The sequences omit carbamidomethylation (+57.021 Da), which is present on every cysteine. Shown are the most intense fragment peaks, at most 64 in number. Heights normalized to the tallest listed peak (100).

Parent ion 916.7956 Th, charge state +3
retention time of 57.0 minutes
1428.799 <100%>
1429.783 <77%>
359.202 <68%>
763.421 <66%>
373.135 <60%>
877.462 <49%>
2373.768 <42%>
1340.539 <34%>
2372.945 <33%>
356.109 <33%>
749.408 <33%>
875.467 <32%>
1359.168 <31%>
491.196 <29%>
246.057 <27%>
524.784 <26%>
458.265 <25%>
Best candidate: QEDMPFTAEGLTPDIIINPHAVPSR
Posterior probability: 90%
Could also be: none close
Modifications: none | Elemental formula: C121H190N32O39S | Error: +2.2 ppm | Share of listed intensity explained: 56% | Backbone bonds with an ion: 6 of 24 | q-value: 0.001
Assignments:
1428.799 <100%> <y13+>
1429.783 <77%> <unassigned>
359.202 <68%> <y3+>
763.421 <66%> <y7+>
373.135 <60%> <b3+>
877.462 <49%> <y8+>
2373.768 <42%> <unassigned>
1340.539 <34%> <unassigned>
2372.945 <33%> <unassigned>
356.109 <33%> <b3-NH3+>
749.408 <33%> <unassigned>
875.467 <32%> <unassigned>
1359.168 <31%> <unassigned>
491.196 <29%> <int(DMPF)>
246.057 <27%> <unassigned>
524.784 <26%> <unassigned>
458.265 <25%> <y4+>

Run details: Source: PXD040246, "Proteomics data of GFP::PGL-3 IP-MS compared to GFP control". Derived from Caenorhabditis elegans. Conditions of this sample: material: embryos; treatment: heat stress (26 °C); extract: GFP-Trap immunoprecipitation. The peptides result from digestion with trypsin. The instrument in this experiment was Orbitrap Exploris 480; ions were fragmented by HCD.